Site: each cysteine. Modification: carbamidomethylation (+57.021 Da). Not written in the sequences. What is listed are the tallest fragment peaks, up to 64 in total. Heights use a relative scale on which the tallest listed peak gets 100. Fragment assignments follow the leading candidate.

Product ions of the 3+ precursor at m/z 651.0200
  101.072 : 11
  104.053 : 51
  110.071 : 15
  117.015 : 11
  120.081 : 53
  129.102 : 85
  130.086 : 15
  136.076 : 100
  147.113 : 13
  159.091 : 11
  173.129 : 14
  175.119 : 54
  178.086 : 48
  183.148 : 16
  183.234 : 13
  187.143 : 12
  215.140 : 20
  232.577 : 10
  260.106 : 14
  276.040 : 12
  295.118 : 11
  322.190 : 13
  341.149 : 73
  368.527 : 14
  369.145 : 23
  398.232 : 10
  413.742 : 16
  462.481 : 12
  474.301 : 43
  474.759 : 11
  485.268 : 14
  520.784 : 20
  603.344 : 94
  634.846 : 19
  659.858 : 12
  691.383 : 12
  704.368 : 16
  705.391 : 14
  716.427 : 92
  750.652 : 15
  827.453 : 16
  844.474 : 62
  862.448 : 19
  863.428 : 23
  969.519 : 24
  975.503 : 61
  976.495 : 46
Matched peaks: imm. Q = 101.072; imm. M = 104.053; b2++ = 129.102; imm. Y = 136.076; y1 = 175.119; internal MQ = 260.106; y7-H2O++ = 413.742; y4 = 474.301; y5 = 603.344; y6 = 716.427; y7-NH3 = 827.453; y7 = 844.474; b7 = 863.428; b8 = 976.495
Interpretation: KKQYEDALMQLESVLR
Estimated confidence: 90%
PTMs: none
Elemental formula: C85H143N23O27S
Matched intensity: 52%
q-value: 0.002
Protein match: Cytochrome P450 20A1 (CYP20A1, Q6UW02)
Protein positions: 221-236
Taxon: Homo sapiens
Neutral mass: 1950.038 Da
Order not fixed by the main ion series: Q3-A7, S13-L15

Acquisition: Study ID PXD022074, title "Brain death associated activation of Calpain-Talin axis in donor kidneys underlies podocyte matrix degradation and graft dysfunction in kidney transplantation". The sample analysed here came from Homo sapiens. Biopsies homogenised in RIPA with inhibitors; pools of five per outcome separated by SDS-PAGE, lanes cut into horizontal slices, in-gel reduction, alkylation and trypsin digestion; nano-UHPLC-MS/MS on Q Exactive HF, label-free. The sample: run type: fraction series; material: kidney cortex biopsy, pooled; fraction: gel slice 14. The protease here was trypsin. Source instrument: Q Exactive HF.